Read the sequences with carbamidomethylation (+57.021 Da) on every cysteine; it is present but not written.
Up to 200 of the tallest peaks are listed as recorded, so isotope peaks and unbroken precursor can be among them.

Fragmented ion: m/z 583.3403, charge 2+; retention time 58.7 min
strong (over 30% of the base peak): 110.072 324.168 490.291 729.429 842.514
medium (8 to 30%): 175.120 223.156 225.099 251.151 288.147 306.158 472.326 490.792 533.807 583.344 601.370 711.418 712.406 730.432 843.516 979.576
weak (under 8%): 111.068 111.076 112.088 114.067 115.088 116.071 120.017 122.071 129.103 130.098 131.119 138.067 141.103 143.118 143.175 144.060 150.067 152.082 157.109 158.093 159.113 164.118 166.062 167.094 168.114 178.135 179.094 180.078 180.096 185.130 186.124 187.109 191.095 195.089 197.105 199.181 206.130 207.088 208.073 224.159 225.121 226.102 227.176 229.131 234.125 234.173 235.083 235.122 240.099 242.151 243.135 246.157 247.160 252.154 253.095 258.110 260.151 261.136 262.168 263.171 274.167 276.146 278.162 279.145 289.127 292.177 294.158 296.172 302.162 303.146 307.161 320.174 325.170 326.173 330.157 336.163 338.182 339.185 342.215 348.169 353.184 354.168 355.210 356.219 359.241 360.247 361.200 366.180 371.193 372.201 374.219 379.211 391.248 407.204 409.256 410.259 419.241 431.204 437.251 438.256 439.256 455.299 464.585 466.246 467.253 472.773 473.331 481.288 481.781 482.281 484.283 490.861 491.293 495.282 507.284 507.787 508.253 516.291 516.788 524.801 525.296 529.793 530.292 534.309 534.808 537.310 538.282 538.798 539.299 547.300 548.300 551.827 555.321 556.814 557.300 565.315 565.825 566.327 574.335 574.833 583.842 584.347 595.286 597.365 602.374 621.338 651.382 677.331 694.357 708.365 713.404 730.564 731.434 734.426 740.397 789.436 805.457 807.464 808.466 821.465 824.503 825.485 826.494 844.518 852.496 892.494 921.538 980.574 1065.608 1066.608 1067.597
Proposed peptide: VSHLQELLAR 99%
Chemical formula: C51H88N16O15 | Calculated monoisotopic mass: 1164.6615 Da | Error: +3.9 ppm | Protein's organism: Homo sapiens | Measured neutral mass: 1164.666 Da | Stretches of unproven order: none
Peak identities: 110.07: imm. H | 111.08: imm. H isotope | 112.09: imm. R-NH3 | 157.11: y1-H2O | 158.09: y1-NH3 | 159.11: a2 | 175.12: y1 | 185.13: int LA | 187.11: b2 | 197.11: int SH-CO | 199.18: int LL-CO | 207.09: int SH-H2O | 223.16: int HL-CO | 224.16: int HL-CO isotope | 225.10: int SH | 226.10: int SH isotope | 227.18: int LL | 229.13: y2-NH3 | 240.10: int QE-H2O | 242.15: int LQ | 243.14: int EL | 246.16: y2 | 247.16: y2 isotope | 251.15: int HL | 252.15: int HL isotope | 258.11: int QE | 296.17: a3 | 306.16: b3-H2O | 307.16: b3-H2O isotope | 320.17: int SHL-H2O | 324.17: b3 | 325.17: b3 isotope | 326.17: b3 2nd isotope | 338.18: int SHL | 339.19: int SHL isotope | 342.22: y3-NH3 | 353.18: int LQE-H2O | 356.22: int ELL | 359.24: y3 | 360.25: y3 isotope | 371.19: int LQE | 372.20: int LQE isotope | 379.21: int HLQ | 409.26: a4 | 410.26: a4 isotope | 419.24: b4-H2O | 437.25: b4 | 438.26: b4 isotope | 455.30: y4-NH3 | 466.25: int SHLQ | 472.33: y4 | 473.33: y4 isotope | 481.29: y8-H2O++ | 481.78: y8-NH3++ | 482.28: y8-NH3++ isotope | 484.28: int LQEL | 490.29: y8++ | 490.79: y8++ isotope | 491.29: y8++ 2nd isotope | 508.25: int HLQE | 524.80: y9-H2O++ | 525.30: y9-NH3++ | 533.81: y9++ | 534.31: y9++ isotope | 534.81: y9++ 2nd isotope | 547.30: b5-H2O | 548.30: b5-H2O isotope | 565.32: b5 | 574.34: precursor-H2O++ | 574.83: precursor-H2O++ isotope | 583.34: precursor++ | 583.84: precursor++ isotope | 584.35: precursor++ 2nd isotope | 601.37: y5 | 602.37: y5 isotope | 677.33: b6-NH3 | 694.36: b6 | 711.42: y6-H2O | 712.41: y6-NH3 | 713.40: y6-NH3 isotope | 729.43: y6 | 730.43: y6 isotope | 731.43: y6 2nd isotope | 789.44: b7-H2O | 824.50: y7-H2O | 825.49: y7-NH3 | 826.49: y7-NH3 isotope | 842.51: y7 | 843.52: y7 isotope | 844.52: y7 2nd isotope | 979.58: y8 | 980.57: y8 isotope | 1066.61: y9

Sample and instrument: The sample was taken from Homo sapiens. Precursor fragmentation: HCD.